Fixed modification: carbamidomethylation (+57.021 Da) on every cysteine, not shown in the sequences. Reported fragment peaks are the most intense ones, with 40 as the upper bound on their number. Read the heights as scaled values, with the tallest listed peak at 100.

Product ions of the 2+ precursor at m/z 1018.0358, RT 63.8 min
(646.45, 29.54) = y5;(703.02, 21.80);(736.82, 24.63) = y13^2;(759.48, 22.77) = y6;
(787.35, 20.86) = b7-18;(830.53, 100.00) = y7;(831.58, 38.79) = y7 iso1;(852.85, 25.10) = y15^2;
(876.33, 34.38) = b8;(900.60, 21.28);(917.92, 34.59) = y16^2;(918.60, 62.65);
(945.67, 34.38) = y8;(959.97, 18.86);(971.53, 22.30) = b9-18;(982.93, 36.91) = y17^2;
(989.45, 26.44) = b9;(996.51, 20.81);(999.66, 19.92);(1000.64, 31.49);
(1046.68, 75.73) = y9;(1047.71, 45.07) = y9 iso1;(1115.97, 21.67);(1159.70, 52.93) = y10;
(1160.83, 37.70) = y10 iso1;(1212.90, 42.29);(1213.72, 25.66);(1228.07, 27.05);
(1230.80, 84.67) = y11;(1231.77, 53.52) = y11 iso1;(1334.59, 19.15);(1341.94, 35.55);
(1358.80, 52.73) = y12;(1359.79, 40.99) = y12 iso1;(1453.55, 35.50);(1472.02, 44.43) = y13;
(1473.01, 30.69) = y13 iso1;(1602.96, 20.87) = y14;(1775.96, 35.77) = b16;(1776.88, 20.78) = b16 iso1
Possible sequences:
  AQ(+0.98)MTMIQAITDALRTELK | likely, 70%
  AQMTMIQ(+0.98)AITDALRTELK | long shot, 20%
Source protein: Pyruvate dehydrogenase E1 component subunit beta (pdhB, P21882) | Protein positions: 2-19 | Protein's organism: Bacillus subtilis | Neutral mass: 2034.057 Da

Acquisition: Sample species: Bacillus subtilis subsp. subtilis str. 168. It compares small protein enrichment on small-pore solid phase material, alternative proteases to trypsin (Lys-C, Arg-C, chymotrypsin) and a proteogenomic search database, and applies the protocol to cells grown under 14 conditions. Conditions of this sample: strain: 168 trp+; material: cells (intracellular proteins); extract: Lys-C digest; method: LTQ Orbitrap Elite, CID. The enzyme used for digestion was trypsin. Dissociation method: CID. The fragment scans are low resolution (about ±0.5 m/z).